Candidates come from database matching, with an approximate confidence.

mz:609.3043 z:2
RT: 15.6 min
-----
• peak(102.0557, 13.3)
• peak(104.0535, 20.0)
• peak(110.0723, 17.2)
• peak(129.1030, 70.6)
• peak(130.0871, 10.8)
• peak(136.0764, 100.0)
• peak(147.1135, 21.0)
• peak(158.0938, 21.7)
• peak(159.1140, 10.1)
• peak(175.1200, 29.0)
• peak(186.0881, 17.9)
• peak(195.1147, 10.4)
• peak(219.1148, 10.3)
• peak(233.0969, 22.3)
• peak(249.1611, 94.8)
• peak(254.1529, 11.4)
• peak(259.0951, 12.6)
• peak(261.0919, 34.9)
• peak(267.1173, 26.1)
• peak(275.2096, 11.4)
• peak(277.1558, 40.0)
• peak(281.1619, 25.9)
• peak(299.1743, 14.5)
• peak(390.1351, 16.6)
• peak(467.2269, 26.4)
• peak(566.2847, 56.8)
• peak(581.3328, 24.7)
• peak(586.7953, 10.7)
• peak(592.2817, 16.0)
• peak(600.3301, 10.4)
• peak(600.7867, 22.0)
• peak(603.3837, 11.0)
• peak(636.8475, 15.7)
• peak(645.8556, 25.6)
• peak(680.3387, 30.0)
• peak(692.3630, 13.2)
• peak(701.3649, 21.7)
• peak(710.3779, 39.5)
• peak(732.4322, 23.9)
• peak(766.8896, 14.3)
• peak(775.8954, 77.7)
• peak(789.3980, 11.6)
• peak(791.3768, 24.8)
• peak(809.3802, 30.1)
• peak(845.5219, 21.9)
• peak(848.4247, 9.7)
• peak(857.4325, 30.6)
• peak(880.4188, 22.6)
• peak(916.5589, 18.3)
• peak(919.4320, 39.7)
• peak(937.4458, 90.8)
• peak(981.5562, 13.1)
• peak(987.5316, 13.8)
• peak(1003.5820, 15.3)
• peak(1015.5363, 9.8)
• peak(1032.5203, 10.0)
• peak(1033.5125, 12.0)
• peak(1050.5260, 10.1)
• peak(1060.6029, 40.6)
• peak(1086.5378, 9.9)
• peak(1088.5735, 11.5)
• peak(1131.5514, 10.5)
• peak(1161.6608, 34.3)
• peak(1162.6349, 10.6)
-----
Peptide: unidentified
Measured neutral mass: 1216.594 Da

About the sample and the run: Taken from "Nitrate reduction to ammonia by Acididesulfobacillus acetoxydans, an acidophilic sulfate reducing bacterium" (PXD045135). The sample originates from Acididesulfobacillus acetoxydans. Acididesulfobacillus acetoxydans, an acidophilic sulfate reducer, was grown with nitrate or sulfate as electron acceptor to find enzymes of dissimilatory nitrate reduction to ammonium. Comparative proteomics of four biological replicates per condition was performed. The sample: strain: DSM 29876; material: cells; medium: anoxic basal medium with glycerol and yeast extract; time: mid-exponential phase; treatment: sulfate as electron acceptor (20 mM sulfate). The proteins had been digested by trypsin. Instrument used: Orbitrap Exploris 480. Fragmentation used: HCD.